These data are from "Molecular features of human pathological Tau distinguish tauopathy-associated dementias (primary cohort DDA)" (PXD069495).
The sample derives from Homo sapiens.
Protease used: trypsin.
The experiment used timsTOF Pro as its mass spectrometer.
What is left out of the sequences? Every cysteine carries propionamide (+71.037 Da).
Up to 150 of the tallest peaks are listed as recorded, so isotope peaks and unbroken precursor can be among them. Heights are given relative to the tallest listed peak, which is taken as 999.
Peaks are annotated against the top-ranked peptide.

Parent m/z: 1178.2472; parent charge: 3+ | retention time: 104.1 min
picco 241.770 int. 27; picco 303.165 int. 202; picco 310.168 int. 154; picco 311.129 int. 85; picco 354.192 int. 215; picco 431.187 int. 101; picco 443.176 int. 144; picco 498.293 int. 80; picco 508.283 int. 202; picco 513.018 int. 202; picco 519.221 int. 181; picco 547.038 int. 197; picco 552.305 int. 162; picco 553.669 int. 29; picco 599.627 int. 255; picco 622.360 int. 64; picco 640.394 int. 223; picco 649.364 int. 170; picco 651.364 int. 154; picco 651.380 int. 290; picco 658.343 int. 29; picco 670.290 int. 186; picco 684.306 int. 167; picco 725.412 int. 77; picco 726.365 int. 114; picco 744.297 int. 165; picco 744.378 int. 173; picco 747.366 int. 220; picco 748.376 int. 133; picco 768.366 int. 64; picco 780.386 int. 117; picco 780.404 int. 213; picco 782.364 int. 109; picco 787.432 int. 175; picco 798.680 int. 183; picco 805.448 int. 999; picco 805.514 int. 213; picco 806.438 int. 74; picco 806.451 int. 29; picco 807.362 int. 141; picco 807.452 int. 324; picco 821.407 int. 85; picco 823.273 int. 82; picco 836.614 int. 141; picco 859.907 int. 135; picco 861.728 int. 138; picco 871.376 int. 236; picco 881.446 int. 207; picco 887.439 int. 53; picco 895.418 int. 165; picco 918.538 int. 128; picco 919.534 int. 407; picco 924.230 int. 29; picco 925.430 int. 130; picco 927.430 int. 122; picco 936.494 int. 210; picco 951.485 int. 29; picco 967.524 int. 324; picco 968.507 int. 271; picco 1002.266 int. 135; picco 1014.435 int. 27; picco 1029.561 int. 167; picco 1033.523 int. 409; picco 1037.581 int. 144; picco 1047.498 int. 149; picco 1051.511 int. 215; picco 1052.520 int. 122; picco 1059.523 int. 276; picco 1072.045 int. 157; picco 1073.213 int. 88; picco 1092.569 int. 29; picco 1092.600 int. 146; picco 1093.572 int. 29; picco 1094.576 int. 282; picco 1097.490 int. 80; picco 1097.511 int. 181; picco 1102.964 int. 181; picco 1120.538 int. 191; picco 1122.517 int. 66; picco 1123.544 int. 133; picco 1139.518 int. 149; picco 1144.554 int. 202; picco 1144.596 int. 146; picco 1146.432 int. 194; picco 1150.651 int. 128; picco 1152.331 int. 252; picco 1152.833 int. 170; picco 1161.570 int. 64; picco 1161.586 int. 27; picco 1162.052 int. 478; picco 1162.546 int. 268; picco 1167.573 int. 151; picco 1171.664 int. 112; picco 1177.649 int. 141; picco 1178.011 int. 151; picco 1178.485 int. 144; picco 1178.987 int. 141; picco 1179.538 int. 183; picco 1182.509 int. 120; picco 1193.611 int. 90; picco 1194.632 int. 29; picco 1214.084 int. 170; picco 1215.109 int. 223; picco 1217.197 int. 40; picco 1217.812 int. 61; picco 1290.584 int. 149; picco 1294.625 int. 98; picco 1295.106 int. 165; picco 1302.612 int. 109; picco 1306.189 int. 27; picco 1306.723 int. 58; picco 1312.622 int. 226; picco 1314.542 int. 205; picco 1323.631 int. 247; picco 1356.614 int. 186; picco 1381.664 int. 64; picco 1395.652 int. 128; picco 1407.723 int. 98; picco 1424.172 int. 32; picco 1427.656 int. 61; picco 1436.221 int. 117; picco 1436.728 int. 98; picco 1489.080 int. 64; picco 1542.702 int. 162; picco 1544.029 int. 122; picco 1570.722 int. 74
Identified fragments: 552.31 (y4), 649.36 (b6), 651.36 (y5), 780.40 (b7), 787.43 (y7-H2O), 805.45 (y7), 806.45 (y7 13C), 881.45 (b8), 918.54 (y8), 1051.51 (b10-H2O), 1052.52 (b10-H2O 13C), 1092.57 (y9), 1093.57 (y9 13C), 1144.55 (y20-H2O++), 1193.61 (y10), 1306.72 (y11), 1356.61 (b13), 1427.66 (b14)
Best hit: STFLSLMTSTASEAASYEFTTLTCIPGVIEYK
How sure: fairly confident, 90%
Other candidates: nothing close
Modifications: only the fixed ones
Elemental formula: C158H246N34O53S2
Explained intensity: 17%
Cleavages seen: 12 of 31
Protein's organism: Homo sapiens
Neutral mass: 3531.720 Da